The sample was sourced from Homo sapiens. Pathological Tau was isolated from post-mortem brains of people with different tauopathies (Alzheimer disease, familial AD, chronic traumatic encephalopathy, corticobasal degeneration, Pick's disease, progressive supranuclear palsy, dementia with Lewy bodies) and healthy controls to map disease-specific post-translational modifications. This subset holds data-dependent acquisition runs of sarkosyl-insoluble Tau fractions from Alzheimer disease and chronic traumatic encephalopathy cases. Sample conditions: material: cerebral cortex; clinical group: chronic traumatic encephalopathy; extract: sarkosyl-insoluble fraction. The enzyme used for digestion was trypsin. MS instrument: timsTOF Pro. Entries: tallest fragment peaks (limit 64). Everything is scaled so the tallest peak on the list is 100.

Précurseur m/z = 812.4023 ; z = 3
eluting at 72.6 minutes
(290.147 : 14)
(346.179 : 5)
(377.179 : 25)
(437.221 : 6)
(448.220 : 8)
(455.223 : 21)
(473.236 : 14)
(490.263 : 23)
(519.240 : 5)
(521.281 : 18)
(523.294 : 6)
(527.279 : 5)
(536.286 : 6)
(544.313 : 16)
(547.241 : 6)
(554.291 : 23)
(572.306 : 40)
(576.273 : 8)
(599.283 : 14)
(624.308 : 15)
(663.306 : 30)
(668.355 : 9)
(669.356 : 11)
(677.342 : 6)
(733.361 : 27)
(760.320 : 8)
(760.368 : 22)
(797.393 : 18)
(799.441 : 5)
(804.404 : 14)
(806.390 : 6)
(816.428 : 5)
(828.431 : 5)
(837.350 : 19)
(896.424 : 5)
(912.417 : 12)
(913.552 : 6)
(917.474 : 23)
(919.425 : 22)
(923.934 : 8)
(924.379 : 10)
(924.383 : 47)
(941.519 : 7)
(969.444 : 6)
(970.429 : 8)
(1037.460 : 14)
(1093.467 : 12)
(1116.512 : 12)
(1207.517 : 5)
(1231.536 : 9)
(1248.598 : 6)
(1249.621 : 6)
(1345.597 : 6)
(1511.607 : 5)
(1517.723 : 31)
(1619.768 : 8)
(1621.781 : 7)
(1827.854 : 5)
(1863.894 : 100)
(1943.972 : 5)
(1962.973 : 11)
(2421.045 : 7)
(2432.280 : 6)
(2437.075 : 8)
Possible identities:
  GVSASAVPFTPSSPLLSC[Propionamide]SQEGSR [confident]
PTMs: propionamide on C18 | Monoisotopic mass: 2434.1798 Da | Error: +2.1 ppm | Source protein: ARF GTPase-activating protein GIT1 (GIT1, Q9Y2X7) | Order not shown by the fragments: G1-V2, S3-A6, P11-S13, P14-L15, E21-R24
Labelled peaks: y4 at 448.220, y5 at 576.273, y6 at 663.306, y7 at 837.350, y8 at 924.383, y9 at 1037.460, y9++ at 519.240, y11++ at 624.308, y15 at 1619.768, y17 at 1863.894, y18 at 1962.973, y22+++ at 760.368, b6 at 473.236, b7 at 572.306, b8 at 669.356, b9 at 816.428, b10 at 917.474, y17-NH3++ at 923.934, b6-H2O at 455.223, b7-H2O at 554.291, a7 at 544.313, prec-H2O+++ at 806.390, internal PFT at 346.179